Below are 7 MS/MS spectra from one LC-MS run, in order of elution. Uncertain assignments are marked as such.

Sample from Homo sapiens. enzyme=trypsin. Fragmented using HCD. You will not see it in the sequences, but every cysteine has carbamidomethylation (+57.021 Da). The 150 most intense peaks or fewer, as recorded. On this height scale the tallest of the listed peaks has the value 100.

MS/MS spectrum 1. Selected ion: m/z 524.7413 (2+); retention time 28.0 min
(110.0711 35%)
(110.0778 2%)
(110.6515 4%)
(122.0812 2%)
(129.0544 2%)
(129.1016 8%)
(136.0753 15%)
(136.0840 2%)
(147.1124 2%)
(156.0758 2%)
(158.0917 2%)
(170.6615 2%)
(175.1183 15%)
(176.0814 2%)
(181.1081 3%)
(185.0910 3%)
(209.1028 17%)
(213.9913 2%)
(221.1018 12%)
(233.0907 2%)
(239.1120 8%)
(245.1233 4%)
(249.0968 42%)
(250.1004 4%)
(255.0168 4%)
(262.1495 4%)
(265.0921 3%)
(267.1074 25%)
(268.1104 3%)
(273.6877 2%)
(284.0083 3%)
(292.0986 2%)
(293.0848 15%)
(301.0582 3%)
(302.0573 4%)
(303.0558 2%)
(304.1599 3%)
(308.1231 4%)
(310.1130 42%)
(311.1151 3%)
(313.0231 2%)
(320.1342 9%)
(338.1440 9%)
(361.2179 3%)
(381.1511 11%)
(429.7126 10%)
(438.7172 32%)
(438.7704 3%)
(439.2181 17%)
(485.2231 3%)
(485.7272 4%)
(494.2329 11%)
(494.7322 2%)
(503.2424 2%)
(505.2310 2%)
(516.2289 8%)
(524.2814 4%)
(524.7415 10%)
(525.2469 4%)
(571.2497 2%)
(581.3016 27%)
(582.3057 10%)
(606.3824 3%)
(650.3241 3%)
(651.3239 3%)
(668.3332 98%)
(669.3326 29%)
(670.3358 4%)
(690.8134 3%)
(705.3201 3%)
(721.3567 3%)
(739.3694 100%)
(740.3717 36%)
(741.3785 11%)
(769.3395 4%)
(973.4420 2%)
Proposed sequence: [Carbamyl]-EHASGYVSR
Estimated confidence: 99%
PTMs: carbamylation on the N-terminus | Molecular formula: C43H65N15O16 | Error: -5.1 ppm | Protein match: RWD domain-containing protein 2B (RWDD2B, P57060) | Residues: 160-168 | Measured neutral mass: 1047.468 Da
Labelled peaks:
110.0711,H immonium
136.0753,Y immonium
158.0917,y1-17
175.1183,y1
181.1081,internal HA-28
209.1028,internal HA
245.1233,y2-17
262.1495,y2
308.1231,internal SGY
310.1130,b2
311.1151,b2 isotope
361.2179,y3
381.1511,b3
429.7126,y8-18^2+
438.7172,y8^2+
439.2181,y8^2+ isotope
516.2289,parent-17^2+
524.7415,parent^2+
525.2469,parent^2+ isotope
581.3016,y5
582.3057,y5 isotope
650.3241,y6-18
651.3239,y6-18 isotope
668.3332,y6
669.3326,y6 isotope
670.3358,y6 2nd isotope
721.3567,y7-18
739.3694,y7
740.3717,y7 isotope
741.3785,y7 2nd isotope

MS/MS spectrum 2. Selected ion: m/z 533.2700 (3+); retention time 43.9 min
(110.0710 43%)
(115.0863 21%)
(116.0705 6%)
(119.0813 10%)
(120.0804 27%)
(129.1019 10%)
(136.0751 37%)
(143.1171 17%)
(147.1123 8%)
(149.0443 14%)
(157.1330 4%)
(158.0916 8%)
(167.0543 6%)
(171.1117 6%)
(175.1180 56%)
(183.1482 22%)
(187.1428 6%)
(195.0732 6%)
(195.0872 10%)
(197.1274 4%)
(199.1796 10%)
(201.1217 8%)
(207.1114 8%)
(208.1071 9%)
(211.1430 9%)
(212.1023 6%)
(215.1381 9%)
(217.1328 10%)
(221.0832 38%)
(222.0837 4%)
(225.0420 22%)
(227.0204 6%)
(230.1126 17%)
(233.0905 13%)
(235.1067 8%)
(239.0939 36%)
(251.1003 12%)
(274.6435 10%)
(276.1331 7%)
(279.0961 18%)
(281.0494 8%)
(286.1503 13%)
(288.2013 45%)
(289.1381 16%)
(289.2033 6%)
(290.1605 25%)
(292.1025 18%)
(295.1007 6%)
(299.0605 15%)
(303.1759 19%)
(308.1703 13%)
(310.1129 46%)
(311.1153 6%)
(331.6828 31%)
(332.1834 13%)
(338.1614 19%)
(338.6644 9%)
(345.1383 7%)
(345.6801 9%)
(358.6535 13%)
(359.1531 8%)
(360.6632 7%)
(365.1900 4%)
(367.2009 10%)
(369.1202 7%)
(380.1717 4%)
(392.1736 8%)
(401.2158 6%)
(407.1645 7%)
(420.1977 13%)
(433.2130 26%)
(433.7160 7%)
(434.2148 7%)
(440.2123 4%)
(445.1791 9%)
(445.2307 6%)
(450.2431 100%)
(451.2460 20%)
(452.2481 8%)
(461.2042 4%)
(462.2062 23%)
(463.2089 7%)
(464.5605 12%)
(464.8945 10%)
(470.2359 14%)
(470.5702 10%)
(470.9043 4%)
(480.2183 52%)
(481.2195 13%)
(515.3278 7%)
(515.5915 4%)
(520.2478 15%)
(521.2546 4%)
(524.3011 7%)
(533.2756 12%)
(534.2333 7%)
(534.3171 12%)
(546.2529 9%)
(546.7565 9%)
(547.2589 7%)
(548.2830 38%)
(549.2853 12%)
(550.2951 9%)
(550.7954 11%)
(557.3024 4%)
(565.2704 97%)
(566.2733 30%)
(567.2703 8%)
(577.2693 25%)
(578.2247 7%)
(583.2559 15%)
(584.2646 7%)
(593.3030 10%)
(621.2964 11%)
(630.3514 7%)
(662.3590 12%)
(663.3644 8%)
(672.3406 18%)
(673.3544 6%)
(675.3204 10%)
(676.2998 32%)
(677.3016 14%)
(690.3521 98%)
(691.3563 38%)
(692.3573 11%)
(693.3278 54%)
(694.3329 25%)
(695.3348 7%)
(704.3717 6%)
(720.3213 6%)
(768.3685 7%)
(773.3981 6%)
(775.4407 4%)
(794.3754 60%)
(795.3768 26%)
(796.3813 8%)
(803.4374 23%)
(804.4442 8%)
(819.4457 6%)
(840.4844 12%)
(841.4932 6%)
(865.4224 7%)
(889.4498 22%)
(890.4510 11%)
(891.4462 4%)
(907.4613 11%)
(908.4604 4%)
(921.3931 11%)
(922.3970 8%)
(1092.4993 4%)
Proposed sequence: GLHGDPLLTQDFQR selected as M+1
Estimated confidence: 90%
PTMs: none | Molecular formula: C70H109N21O22 | Protein match: DDB1- and CUL4-associated factor 5 (DCAF5, Q96JK2) | Residues: 22-35 | Measured neutral mass: 1596.788 Da (M+1 peak)
Labelled peaks:
110.0710,H immonium
120.0804,F immonium
143.1171,a2
158.0916,y1-17
171.1117,b2
175.1180,y1
183.1482,internal PL-28
187.1428,internal LT-28
195.0872,internal HG
197.1274,internal LT-18
211.1430,internal PL
212.1023,internal TQ-18
215.1381,internal LT
230.1126,internal TQ
276.1331,internal FQ
286.1503,y2-17
289.1381,b6^2+
290.1605,b3-18
303.1759,y2
308.1703,b3
310.1129,internal HGD
311.1153,internal HGD isotope
338.1614,y5-18^2+
338.6644,y5-18^2+ isotope
345.1383,internal TQD
345.6801,b7^2+
365.1900,b4
407.1645,internal HGDP
433.2130,y3-17
434.2148,y3-17 isotope
445.2307,y7-18^2+
450.2431,y3
451.2460,y3 isotope
452.2481,y3 2nd isotope
462.2062,b5-18
463.2089,b5-18 isotope
480.2183,b5
481.2195,b5 isotope
547.2589,y4-18
565.2704,y4
566.2733,y4 isotope
577.2693,b6
662.3590,a7
663.3644,a7 isotope
672.3406,b7-18
675.3204,y5-18
676.2998,y5-17
677.3016,y5-17 isotope
690.3521,b7
691.3563,b7 isotope
692.3573,b7 2nd isotope
693.3278,y5
694.3329,y5 isotope
695.3348,y5 2nd isotope
775.4407,a8
794.3754,y6
795.3768,y6 isotope
796.3813,y6 2nd isotope
803.4374,b8
804.4442,b8 isotope
889.4498,y7-18
890.4510,y7-18 isotope
907.4613,y7
908.4604,y7 isotope

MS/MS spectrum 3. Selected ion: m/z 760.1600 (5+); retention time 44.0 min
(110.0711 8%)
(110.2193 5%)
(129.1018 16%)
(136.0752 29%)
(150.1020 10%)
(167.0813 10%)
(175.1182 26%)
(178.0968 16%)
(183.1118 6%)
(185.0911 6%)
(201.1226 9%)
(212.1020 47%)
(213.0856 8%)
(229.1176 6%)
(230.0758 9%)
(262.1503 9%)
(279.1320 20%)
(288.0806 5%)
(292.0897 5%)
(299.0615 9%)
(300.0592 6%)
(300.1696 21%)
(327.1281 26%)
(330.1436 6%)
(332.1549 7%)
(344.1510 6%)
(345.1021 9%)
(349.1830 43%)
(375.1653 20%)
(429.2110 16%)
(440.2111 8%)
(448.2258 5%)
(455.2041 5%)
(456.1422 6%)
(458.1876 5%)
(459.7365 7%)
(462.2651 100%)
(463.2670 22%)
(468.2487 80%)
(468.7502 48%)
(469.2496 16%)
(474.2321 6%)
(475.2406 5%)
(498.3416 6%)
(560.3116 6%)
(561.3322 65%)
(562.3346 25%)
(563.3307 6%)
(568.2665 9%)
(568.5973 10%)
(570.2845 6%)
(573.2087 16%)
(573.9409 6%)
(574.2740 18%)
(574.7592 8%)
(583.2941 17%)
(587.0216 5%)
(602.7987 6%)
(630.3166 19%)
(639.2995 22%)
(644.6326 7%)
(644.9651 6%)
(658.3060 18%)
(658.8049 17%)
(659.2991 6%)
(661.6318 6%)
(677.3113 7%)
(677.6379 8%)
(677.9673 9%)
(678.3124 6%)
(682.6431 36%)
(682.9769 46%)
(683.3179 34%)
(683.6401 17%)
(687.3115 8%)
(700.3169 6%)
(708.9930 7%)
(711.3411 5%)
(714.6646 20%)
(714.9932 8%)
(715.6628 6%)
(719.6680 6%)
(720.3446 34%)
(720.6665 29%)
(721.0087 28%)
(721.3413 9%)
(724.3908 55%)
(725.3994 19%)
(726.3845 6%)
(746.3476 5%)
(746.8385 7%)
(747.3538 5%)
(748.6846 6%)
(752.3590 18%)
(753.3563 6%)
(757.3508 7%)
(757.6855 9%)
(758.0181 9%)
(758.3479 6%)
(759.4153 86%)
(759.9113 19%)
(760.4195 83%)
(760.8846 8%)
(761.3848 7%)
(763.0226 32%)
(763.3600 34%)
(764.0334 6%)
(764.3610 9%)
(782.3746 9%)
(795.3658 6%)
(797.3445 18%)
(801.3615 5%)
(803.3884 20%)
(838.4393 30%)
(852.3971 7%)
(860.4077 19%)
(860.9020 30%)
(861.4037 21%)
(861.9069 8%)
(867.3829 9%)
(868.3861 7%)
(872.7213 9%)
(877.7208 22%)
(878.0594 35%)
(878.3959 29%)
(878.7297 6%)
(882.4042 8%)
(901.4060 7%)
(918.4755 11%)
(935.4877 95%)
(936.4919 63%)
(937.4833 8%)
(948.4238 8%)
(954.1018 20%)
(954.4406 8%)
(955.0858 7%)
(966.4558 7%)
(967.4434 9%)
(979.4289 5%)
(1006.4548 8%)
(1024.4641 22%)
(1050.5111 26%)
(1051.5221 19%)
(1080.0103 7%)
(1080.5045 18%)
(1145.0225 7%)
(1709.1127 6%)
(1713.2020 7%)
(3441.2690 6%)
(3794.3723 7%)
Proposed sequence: [Carbamyl]-HGGYKPSDEHKTDLNPDNLQGGDDLDPNYVLSSR
Estimated confidence: 90%
PTMs: carbamylation on the N-terminus | Molecular formula: C160H242N48O60 | Error: +7.2 ppm | Protein match: Creatine kinase B-type (CKB, P12277) | Residues: 97-130 | Measured neutral mass: 3795.764 Da
Labelled peaks:
110.0711,H immonium
136.0752,Y immonium
175.1182,y1
230.0758,internal GGD
262.1503,y2
288.0806,internal GDD
327.1281,internal NPD
332.1549,y3-17
345.1021,internal GGDD
349.1830,y3
375.1653,internal PNY
440.2111,internal DLNP
459.7365,y8-17^2+
462.2651,y4
463.2670,y4 isotope
468.2487,y8^2+
468.7502,y8^2+ isotope
469.2496,y8^2+ 2nd isotope
474.2321,internal PNYV
561.3322,y5
562.3346,y5 isotope
568.2665,b5-18
724.3908,y6
725.3994,y6 isotope
838.4393,y7
901.4060,b16-18^2+
935.4877,y8
936.4919,y8 isotope
1050.5111,y9
1051.5221,y9 isotope

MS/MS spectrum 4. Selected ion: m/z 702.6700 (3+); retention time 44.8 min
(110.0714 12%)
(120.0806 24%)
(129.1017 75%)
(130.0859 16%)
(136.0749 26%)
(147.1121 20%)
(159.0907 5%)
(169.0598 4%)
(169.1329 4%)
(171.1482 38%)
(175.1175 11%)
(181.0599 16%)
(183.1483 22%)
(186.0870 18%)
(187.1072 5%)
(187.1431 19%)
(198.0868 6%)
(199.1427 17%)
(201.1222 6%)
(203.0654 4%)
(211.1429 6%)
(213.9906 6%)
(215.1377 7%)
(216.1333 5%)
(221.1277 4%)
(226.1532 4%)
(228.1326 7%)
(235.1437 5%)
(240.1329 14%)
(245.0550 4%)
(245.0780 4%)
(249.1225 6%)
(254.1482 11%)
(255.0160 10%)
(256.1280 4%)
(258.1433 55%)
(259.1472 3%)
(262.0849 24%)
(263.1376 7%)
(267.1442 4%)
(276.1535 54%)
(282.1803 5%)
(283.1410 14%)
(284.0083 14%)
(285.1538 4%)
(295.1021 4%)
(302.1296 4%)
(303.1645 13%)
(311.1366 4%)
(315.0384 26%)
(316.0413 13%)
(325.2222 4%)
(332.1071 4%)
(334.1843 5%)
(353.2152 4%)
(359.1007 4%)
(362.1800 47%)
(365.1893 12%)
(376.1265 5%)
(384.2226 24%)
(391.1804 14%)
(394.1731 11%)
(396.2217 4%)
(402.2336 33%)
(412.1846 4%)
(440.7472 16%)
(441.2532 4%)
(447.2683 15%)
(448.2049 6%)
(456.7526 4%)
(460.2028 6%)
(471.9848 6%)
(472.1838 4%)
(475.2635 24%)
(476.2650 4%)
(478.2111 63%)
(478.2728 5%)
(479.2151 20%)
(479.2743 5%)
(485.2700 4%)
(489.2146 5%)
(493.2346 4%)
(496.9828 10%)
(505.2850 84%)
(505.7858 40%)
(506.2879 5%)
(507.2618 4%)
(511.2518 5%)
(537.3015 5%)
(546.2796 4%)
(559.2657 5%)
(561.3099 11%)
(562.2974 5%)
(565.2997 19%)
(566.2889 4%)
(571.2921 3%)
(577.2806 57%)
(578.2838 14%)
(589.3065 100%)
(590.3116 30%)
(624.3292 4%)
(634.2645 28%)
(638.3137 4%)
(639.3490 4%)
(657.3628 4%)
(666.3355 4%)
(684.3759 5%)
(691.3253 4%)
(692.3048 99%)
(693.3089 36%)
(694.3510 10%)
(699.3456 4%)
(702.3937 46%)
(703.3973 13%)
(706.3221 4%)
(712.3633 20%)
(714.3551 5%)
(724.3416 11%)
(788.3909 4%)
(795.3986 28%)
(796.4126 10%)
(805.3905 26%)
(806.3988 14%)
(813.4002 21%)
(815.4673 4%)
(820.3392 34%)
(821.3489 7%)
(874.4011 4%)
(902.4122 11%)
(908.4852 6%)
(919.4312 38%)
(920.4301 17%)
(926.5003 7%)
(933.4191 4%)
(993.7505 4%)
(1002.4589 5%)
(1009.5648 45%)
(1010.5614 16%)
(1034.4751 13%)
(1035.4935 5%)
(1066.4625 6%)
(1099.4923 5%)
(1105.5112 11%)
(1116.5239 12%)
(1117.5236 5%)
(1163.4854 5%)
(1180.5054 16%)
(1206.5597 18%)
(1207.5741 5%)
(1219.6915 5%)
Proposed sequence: SSKVYFTINM[Oxidation]NLDVSDEK
Estimated confidence: 99%
PTMs: oxidation on M10 | Molecular formula: C91H144N22O33S | Error: -5.0 ppm | Protein match: RWD domain-containing protein 2B (RWDD2B, P57060) | Residues: 80-97 | Measured neutral mass: 2104.988 Da
Labelled peaks:
120.0806,F immonium
129.1017,y1-18
130.0859,y1-17
136.0749,Y immonium
147.1121,y1
187.1072,internal VS
187.1431,internal TI-28
203.0654,internal SD
215.1377,internal TI
216.1333,internal SK
221.1277,internal FT-28
228.1326,internal IN
235.1437,internal VY-28
249.1225,internal FT
258.1433,y2-18
259.1472,y2-18 isotope
262.0849,internal NM[Oxidation]
263.1376,internal VY
276.1535,y2
283.1410,internal YF-28
285.1538,b3-18
303.1645,b3
311.1366,internal YF
332.1071,internal SDE
376.1265,internal NM[Oxidation]N
384.2226,b4-18
391.1804,y3
394.1731,internal YFT-18
402.2336,b4
412.1846,internal YFT
460.2028,y4-18
478.2111,y4
479.2151,y4 isotope
511.2518,internal VYFT
537.3015,a5
559.2657,y5-18
565.2997,b5
577.2806,y5
578.2838,y5 isotope
692.3048,y6
693.3089,y6 isotope
694.3510,b6-18
699.3456,b12-17^2+
712.3633,b6
795.3986,b7-18
805.3905,y7
806.3988,y7 isotope
813.4002,b7
902.4122,y15^2+
908.4852,b8-18
919.4312,y8
920.4301,y8 isotope
926.5003,b8
1066.4625,y9
1163.4854,y10-17
1180.5054,y10

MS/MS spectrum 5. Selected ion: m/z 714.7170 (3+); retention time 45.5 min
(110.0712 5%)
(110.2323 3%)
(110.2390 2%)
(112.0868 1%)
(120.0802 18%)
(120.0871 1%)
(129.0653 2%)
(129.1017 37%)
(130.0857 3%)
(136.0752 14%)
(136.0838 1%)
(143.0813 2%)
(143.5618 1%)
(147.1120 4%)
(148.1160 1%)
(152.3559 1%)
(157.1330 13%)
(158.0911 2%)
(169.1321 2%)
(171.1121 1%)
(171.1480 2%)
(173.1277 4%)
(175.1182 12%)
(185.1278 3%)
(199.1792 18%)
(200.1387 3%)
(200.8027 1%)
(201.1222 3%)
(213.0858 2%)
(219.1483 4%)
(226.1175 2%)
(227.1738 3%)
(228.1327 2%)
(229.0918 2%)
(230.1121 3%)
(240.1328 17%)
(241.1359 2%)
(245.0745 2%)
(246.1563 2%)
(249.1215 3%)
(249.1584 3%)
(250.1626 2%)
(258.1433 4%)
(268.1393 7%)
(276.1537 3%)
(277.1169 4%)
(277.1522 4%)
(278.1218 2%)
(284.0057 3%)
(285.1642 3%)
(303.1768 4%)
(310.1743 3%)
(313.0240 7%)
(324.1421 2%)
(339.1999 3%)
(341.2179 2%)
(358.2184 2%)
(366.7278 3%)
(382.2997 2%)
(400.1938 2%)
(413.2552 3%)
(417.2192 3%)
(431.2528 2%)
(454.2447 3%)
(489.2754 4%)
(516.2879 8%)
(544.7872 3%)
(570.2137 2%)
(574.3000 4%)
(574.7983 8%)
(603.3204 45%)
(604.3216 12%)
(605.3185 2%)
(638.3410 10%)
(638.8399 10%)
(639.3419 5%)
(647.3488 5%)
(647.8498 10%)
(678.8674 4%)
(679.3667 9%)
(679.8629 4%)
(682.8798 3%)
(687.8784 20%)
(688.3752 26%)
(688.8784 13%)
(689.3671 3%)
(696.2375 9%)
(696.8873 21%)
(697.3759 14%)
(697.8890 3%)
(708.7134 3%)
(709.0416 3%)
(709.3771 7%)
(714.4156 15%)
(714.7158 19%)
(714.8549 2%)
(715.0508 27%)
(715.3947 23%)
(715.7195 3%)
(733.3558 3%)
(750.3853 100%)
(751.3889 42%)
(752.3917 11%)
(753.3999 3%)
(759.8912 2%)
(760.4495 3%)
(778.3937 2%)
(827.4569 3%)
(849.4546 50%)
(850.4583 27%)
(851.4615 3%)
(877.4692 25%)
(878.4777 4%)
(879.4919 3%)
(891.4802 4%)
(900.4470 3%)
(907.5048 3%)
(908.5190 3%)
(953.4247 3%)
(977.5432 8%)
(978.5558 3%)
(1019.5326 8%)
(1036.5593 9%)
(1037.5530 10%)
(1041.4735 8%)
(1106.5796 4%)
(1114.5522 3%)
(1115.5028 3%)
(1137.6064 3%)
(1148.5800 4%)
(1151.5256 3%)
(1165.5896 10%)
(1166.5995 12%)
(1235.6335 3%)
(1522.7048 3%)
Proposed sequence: QRKFSIFEEKVFSVNGAR
Estimated confidence: 99%
PTMs: none | Molecular formula: C97H152N28O27 | Error: -4.2 ppm | Protein match: RWD domain-containing protein 2B (RWDD2B, P57060) | Residues: 271-288 | Measured neutral mass: 2141.129 Da
Labelled peaks:
112.0868,R-17 immonium
120.0802,F immonium
129.0653,internal GA
158.0911,y1-17
173.1277,internal SI-28
175.1182,y1
201.1222,internal SI
240.1328,internal EK-18
241.1359,internal EK-18 isotope
246.1563,y2
249.1215,internal FE-28
258.1433,internal EK
268.1393,b2-17
277.1169,internal FE
285.1642,b2
303.1768,y3
400.1938,y4-17
413.2552,b3
417.2192,y4
489.2754,y9^2+
516.2879,y5
544.7872,y10-18^2+
574.3000,b9-18^2+
574.7983,b9-17^2+
603.3204,y6
604.3216,y6 isotope
638.3410,b10-18^2+
638.8399,b10-17^2+
639.3419,b10-17^2+ isotope
647.3488,b10^2+
687.8784,b11-18^2+
688.3752,b11-17^2+
688.8784,b11-17^2+ isotope
696.8873,b11^2+
708.7134,parent-18^3+
709.0416,parent-18^3+ isotope
709.3771,parent-18^3+ 2nd isotope
714.7158,parent^3+
715.0508,parent^3+ isotope
733.3558,y7-17
750.3853,y7
751.3889,y7 isotope
752.3917,y7 2nd isotope
753.3999,y7 3rd isotope
760.4495,b6
849.4546,y8
850.4583,y8 isotope
851.4615,y8 2nd isotope
907.5048,b7
977.5432,y9
1019.5326,b8-17
1036.5593,b8
1106.5796,y10
1137.6064,a9
1148.5800,b9-17
1165.5896,b9
1166.5995,b9 isotope
1235.6335,y11

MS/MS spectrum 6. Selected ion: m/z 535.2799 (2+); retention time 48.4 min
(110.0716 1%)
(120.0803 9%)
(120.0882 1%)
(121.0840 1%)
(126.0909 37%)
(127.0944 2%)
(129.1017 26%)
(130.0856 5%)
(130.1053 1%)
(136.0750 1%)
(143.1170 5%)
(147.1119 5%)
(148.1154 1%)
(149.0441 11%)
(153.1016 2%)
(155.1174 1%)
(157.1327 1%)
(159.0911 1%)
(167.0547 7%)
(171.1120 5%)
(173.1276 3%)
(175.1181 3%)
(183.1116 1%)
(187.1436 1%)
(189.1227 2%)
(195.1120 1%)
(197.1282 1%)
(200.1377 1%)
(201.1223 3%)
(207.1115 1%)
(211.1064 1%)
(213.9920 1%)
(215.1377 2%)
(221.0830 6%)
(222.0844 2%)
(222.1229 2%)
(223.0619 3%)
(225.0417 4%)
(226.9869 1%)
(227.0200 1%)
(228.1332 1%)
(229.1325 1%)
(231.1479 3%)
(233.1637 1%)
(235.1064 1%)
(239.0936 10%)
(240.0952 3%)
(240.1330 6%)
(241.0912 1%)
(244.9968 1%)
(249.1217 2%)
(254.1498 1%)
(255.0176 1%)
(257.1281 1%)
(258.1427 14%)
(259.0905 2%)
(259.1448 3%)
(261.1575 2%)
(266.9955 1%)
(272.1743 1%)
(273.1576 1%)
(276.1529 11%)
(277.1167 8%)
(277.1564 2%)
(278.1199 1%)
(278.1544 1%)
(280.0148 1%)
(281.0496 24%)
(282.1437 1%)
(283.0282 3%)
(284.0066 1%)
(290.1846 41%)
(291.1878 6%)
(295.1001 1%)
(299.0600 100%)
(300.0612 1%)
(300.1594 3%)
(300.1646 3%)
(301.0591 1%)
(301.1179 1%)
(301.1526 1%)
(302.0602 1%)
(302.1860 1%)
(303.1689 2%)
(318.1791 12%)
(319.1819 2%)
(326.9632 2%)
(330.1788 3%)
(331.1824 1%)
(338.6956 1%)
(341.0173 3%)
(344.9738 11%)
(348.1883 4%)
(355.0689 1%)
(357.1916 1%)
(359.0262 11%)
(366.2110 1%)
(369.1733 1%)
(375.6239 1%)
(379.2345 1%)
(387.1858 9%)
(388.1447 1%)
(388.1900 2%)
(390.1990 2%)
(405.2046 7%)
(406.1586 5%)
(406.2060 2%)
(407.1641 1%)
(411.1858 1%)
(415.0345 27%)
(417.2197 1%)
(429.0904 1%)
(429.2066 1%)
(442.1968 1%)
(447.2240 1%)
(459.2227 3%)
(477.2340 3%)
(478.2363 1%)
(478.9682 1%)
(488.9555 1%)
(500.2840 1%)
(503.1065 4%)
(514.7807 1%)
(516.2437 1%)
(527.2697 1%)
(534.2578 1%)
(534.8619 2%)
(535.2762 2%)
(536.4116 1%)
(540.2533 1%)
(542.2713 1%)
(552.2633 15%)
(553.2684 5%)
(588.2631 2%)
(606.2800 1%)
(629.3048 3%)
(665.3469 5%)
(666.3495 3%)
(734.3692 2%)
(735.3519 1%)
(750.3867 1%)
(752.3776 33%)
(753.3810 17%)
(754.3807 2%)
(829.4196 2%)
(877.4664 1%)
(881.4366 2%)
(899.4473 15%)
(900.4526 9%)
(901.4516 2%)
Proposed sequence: [Acetyl]-KFSIFEEK
Estimated confidence: 99%
PTMs: acetylation on the N-terminus | Molecular formula: C51H76N10O15 | Error: -3.7 ppm | Protein match: RWD domain-containing protein 2B (RWDD2B, P57060) | Residues: 273-280 | Measured neutral mass: 1068.545 Da
Labelled peaks:
120.0803,F immonium
121.0840,F immonium isotope
129.1017,y1-18
130.0856,y1-17
130.1053,y1-18 isotope
143.1170,a1
147.1119,y1
148.1154,y1 isotope
171.1120,b1
258.1427,y2-18
259.1448,y2-18 isotope
276.1529,y2
277.1564,y2 isotope
290.1846,a2
291.1878,a2 isotope
301.1526,b2-17
318.1791,b2
319.1819,b2 isotope
330.1788,internal FSI-18
331.1824,internal FSI-18 isotope
348.1883,internal FSI
387.1858,y3-18
388.1900,y3-18 isotope
390.1990,internal IFE
406.1586,internal FEE
407.1641,internal FEE isotope
477.2340,internal SIFE
478.2363,internal SIFE isotope
500.2840,b4-18
535.2762,parent^2+
552.2633,y4
553.2684,y4 isotope
665.3469,y5
666.3495,y5 isotope
734.3692,y6-18
735.3519,y6-17
752.3776,y6
753.3810,y6 isotope
754.3807,y6 2nd isotope
881.4366,y7-18
899.4473,y7
900.4526,y7 isotope
901.4516,y7 2nd isotope

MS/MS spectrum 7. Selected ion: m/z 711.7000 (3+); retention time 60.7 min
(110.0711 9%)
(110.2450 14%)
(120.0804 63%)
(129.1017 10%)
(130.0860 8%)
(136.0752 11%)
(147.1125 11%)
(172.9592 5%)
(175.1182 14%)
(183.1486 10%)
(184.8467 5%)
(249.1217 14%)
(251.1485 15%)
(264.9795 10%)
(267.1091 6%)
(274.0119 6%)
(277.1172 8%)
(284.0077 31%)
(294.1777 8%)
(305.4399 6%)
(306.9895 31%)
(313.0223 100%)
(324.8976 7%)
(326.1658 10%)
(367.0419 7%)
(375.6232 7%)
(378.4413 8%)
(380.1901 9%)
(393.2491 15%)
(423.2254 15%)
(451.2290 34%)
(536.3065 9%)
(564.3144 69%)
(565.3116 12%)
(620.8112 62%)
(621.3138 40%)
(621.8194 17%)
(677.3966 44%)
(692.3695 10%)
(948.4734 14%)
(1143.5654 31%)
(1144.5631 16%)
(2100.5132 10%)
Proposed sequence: IHEAIIQ[Deamidated]SPPIDYFDVFK
Estimated confidence: 70%
Competing matches: IHEAIIQSPPIDYFDVFK selected as M+1 (25%)
Protein match: Damage-control phosphatase ARMT1 (ARMT1, Q9H993) | Residues: 124-141 | Measured neutral mass: 2132.078 Da
Labelled peaks, taking the likeliest candidate:
110.0711,H immonium
120.0804,F immonium
129.1017,y1-18
130.0860,y1-17
136.0752,Y immonium
147.1125,y1
251.1485,b2
267.1091,internal HE
294.1777,y2
380.1901,b3
393.2491,y3
423.2254,internal PPID
451.2290,b4
564.3144,b5
620.8112,y10^2+
621.3138,y10^2+ isotope
621.8194,y10^2+ 2nd isotope
677.3966,b6
1143.5654,y9
1144.5631,y9 isotope